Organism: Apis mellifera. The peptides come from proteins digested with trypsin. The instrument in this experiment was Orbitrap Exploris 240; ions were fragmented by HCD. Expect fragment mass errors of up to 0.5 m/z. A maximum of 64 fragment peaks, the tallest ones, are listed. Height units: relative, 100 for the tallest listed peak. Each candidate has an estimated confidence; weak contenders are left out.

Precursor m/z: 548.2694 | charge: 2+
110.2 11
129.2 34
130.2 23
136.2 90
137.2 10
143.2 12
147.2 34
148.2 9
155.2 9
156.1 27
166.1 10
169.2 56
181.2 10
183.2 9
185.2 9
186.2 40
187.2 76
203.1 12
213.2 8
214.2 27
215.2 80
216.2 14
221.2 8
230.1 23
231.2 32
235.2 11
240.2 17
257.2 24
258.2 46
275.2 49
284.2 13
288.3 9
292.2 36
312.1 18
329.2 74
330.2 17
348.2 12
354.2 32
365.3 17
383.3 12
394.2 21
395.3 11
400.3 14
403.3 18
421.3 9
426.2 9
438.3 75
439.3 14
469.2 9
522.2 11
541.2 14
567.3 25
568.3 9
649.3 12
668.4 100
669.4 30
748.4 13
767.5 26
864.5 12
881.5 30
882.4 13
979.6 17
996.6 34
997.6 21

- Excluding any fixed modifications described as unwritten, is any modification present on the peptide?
  No.

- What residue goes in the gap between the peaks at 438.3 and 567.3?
  gap=129.0; residue=glutamate (E); residue mass=129.0

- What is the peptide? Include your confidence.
  VDNVTEYQK - secure, 99%

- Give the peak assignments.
  668.4 is y5; 136.2 is imm(Y); 215.2 is b2; 187.2 is a2; 438.3 is y3; 329.2 is b3; 275.2 is y2; 258.2 is y2-NH3; 147.2 is y1; 996.6 is y8; 129.2 is y1-H2O; 881.5 is y7; 669.4 is y5 M+1; 767.5 is y6; 567.3 is y4; 257.2 is y2-H2O; 997.6 is y8 M+1; 312.1 is b3-NH3; 400.3 is a4; 439.3 is y3 M+1; 882.4 is y7 M+1; 284.2 is y4++; 864.5 is y7-NH3; 421.3 is y3-NH3; 568.3 is y4 M+1